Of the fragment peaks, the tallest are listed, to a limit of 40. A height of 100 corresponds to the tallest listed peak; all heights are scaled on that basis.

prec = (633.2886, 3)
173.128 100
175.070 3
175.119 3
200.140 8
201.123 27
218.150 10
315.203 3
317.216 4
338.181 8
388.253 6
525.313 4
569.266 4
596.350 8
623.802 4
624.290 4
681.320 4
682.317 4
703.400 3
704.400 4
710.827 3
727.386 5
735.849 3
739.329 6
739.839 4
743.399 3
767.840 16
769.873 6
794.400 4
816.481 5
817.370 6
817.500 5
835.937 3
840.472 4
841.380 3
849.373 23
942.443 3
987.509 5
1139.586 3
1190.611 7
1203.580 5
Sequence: TVYGGGC(cam)SEM(ox)LMAHAVAK [firm, 99%]
PTMs: carbamidomethylation on C7 and oxidation on M10
Calculated monoisotopic mass: 1896.8532 Da
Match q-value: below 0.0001
Organism: Cricetulus griseus
Order not fixed by the main ion series: T1-V2, S8-E9, A17-K18
Ion assignments:
173.128  a2
201.123  b2
849.373  y16++
767.840  y15++
218.150  y2
596.350  y6
200.140  y2-H2O
388.253  y4
817.370  y16-CH4SO++
739.329  y14++
727.386  y7
1203.580  y11
987.509  y9
682.317  y12++
525.313  y5
317.216  y3
840.472  y8
1139.586  y11-CH4SO
710.827  y13++

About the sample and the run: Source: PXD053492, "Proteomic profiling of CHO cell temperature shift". Derived from Cricetulus griseus. Sample conditions: strain: CHO-K1 (monoclonal antibody producing); material: cells; medium: SFM-II; treatment: 37 °C (no shift). Digestion of the proteins employed trypsin. Fragmentation: HCD; instrument: Orbitrap Eclipse.